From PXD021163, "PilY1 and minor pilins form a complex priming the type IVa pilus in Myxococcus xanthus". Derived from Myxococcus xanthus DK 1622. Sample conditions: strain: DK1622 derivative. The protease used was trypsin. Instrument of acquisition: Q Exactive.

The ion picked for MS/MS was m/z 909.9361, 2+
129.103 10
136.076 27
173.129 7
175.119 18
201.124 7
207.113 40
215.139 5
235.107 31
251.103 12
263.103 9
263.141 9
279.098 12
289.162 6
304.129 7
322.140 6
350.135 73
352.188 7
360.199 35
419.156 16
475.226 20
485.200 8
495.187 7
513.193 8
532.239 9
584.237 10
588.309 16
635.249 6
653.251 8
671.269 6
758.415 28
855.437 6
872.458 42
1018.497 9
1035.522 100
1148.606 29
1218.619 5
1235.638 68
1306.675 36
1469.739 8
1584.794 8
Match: SFDYASIYNGLLDANR
Reliability: 99%
Lower-ranked matches: none found
PTMs: none; Chemical formula: C81H119N21O27; Calculated monoisotopic mass: 1817.8584 Da; Mass error: -0.4 ppm; Explained intensity: 90%; Bonds covered: 13 of 15; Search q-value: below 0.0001; Protein match: NADH dehydrogenase I, M subunit (MXAN_1081, Q1DDD2); Residues: 198-213; Precursor neutral mass: 1817.858 Da; Stretches of unproven order: S1-F2, G10-L11
Ion assignments: 136.076 Imm-Y, 173.129 int SI-CO, 175.119 y1, 201.124 int SI, 207.113 a2, 235.107 b2, 251.103 int DY-CO, 263.103 int FD, 279.098 int DY, 289.162 y2, 322.140 a3, 350.135 b3, 360.199 y3, 475.226 y4, 485.200 a4, 495.187 b4-H2O, 513.193 b4, 584.237 b5, 588.309 y5, 653.251 b6-H2O, 671.269 b6, 758.415 y7, 855.437 y8-NH3, 872.458 y8, 1018.497 y9-NH3, 1035.522 y9, 1148.606 y10, 1218.619 y11-NH3, 1235.638 y11, 1306.675 y12, 1469.739 y13